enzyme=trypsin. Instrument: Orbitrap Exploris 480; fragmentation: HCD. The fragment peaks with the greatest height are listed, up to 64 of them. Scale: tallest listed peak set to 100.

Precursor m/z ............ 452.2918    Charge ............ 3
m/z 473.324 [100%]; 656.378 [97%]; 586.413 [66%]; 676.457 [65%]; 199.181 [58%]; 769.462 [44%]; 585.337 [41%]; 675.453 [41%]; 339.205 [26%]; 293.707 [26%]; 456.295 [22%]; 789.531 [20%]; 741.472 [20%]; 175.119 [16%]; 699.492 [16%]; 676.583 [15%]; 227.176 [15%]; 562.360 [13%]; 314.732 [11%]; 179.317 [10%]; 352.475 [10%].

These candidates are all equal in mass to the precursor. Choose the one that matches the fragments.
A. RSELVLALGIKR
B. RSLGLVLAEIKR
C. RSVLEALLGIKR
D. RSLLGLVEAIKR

C = RSVLEALLGIKR. The number of matched b and y ions is 6 for A, 1 for B, 9 for C and 1 for D.

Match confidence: high, 99%
Explained peaks: y1 175.119, internal-LL-CO 199.181, internal-LL 227.176, y5(2+) 293.707, b4 456.295, y4 473.324, b5 585.337, y5 586.413, b6 656.378, y6 699.492, b7 769.462